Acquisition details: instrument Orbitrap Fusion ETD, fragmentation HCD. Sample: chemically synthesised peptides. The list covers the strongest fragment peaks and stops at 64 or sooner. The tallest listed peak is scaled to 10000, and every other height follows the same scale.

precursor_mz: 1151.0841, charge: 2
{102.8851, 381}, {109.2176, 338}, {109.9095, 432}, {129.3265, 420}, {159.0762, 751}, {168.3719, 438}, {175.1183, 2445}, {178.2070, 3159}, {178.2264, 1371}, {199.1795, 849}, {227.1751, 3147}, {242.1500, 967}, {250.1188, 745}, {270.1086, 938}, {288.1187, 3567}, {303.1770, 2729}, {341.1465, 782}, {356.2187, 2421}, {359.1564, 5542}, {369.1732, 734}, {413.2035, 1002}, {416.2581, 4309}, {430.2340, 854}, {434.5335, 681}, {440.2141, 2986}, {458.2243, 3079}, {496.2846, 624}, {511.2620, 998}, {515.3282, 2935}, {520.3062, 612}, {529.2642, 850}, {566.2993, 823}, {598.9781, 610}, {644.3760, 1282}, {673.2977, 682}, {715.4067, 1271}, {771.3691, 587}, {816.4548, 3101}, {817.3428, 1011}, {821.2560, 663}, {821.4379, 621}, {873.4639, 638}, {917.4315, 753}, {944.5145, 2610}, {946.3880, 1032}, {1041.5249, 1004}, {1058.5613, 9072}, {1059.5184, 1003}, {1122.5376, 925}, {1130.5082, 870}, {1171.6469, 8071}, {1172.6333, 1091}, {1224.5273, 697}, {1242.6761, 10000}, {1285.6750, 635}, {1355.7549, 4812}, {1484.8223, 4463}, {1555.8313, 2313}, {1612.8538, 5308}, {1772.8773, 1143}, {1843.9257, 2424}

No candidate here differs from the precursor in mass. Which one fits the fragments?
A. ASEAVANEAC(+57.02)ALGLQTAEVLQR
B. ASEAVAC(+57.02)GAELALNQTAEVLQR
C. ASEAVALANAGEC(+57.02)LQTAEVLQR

Select B (ASEAVAC(+57.02)GAELALNQTAEVLQR). The b and y ions that match come to 15 for A, 25 for B and 15 for C.

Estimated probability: 0.99
Annotated peaks:
b2	159.0762
y1	175.1183
internal LQ	242.1500
b3-H2O	270.1086
b3	288.1187
y2	303.1770
b4-H2O	341.1465
b4	359.1564
y3	416.2581
a5	430.2340
b5-H2O	440.2141
b5	458.2243
y4	515.3282
b6	529.2642
y5	644.3760
y6	715.4067
y7	816.4548
b9	817.3428
y8	944.5145
b10	946.3880
y9-NH3	1041.5249
y9	1058.5613
b12	1130.5082
y10	1171.6469
y10 13C	1172.6333
y11	1242.6761
y12	1355.7549
y13	1484.8223
y14	1555.8313
y15	1612.8538
y16	1772.8773
y17	1843.9257